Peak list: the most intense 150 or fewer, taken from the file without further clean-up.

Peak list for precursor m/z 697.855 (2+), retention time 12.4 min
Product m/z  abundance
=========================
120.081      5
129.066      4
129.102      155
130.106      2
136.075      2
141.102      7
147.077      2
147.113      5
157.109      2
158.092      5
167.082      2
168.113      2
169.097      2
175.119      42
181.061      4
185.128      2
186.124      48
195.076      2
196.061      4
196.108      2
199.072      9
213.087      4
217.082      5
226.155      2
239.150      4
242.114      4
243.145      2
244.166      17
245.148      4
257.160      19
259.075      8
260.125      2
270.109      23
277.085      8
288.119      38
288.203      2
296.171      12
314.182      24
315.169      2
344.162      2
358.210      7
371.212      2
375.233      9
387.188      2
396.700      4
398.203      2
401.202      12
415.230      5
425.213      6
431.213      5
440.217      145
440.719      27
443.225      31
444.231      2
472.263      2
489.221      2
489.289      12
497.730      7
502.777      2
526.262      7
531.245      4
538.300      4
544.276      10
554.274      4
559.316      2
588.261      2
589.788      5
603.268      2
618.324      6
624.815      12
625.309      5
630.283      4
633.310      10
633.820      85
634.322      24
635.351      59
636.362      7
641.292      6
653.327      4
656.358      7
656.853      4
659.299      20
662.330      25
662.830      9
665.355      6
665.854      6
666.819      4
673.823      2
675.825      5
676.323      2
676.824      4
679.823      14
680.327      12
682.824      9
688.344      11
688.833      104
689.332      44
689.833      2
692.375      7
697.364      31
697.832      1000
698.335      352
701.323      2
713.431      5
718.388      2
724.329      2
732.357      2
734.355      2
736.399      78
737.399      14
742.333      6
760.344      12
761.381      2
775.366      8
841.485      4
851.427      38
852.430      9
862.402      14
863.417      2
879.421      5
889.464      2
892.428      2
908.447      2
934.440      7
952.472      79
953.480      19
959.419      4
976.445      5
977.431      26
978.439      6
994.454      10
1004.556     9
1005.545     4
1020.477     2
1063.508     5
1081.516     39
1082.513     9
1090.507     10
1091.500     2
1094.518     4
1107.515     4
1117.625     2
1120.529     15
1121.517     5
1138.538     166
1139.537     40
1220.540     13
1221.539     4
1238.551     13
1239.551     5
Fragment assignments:
* 175.119 = y1
* 288.203 = y2
* 375.233 = y3
* 538.300 = y4
* 635.351 = y5
* 736.399 = y6
* 851.427 = y7
* 952.472 = y8
* 1081.516 = y9
* 1138.538 = y10
* 633.820 = y11++
* 662.330 = y12++
* 129.066 = b2
* 257.160 = b3
* 314.182 = b4
* 443.225 = b5
* 544.276 = b6
* 659.299 = b7
* 760.344 = b8
* 157.109 = y1-H2O
* 158.092 = y1-NH3
* 358.210 = y3-NH3
* 618.324 = y5-NH3
* 718.388 = y6-H2O
* 1063.508 = y9-H2O
* 1120.529 = y10-H2O
* 1121.517 = y10-NH3
* 624.815 = y11-H2O++
* 625.309 = y11-NH3++
* 653.327 = y12-H2O++
* 239.150 = b3-H2O
* 296.171 = b4-H2O
* 425.213 = b5-H2O
* 526.262 = b6-H2O
* 641.292 = b7-H2O
* 742.333 = b8-H2O
* 415.230 = a5
* 732.357 = a8
* 186.124 = internal-GK
* 199.072 = internal-TD-H2O
* 217.082 = internal-TD
* 243.145 = internal-GKG
* 270.109 = internal-GET-H2O
* 288.119 = internal-GET
* 315.169 = internal-KGE
* 136.075 = imm Y
* 444.231 = b5 iso1
* 634.322 = y11++ iso1
* 662.830 = y12++ iso1
* 737.399 = y6 iso1
* 852.430 = y7 iso1
* 953.480 = y8 iso1
* 1082.513 = y9 iso1
* 1139.537 = y10 iso1
Interpretation: AGKGETDTPYSLR
Match probability: 90%
Cleavages seen: 12 of 12
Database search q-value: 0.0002
Observed mass: 1393.695 Da
Order taken from the database: none

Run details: Digestion was done with trypsin. Which fragmentation method? HCD.